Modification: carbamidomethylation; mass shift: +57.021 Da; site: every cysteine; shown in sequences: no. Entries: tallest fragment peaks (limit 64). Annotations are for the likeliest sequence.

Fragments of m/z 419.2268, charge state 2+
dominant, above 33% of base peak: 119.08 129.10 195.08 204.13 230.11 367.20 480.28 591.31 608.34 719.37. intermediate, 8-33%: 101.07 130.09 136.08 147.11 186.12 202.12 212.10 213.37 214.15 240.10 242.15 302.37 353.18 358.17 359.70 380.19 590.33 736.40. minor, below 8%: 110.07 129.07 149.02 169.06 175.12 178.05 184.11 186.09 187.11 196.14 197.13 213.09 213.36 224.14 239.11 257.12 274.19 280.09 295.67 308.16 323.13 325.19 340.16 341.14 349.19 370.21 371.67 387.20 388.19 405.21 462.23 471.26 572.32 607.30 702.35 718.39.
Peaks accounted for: [(147.11, "y(1)"), (204.13, "y(2)"), (367.20, "y(3)"), (480.28, "y(4)"), (608.34, "y(5)"), (736.40, "y(6)"), (230.11, "b(2)"), (358.17, "b(3)"), (471.26, "b(4)"), (129.10, "y(1)-H2O"), (130.09, "y(1)-NH3"), (186.12, "y(2)-H2O"), (187.11, "y(2)-NH3"), (349.19, "y(3)-H2O"), (591.31, "y(5)-NH3"), (719.37, "y(6)-NH3"), (212.10, "b(2)-H2O"), (213.09, "b(2)-NH3"), (340.16, "b(3)-H2O"), (341.14, "b(3)-NH3"), (202.12, "a(2)"), (214.15, "int. QI-CO"), (242.15, "int. QI"), (257.12, "int. QQ"), (370.21, "int. QQI"), (405.21, "int. QIY"), (462.23, "int. QIYG"), (101.07, "Imm-Q"), (136.08, "Imm-Y")]
Ranked matches:
* TQQIYGK	99%
Modifications: none
Chemical formula: C37H60N10O12
Mass error: -0.2 ppm
Backbone bonds with an ion: 6 of 6
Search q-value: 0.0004
Order taken from the database: none

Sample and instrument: Organism of origin: Legionella pneumophila. Enzyme: trypsin. Spectra were acquired by HCD fragmentation; the instrument was Q Exactive.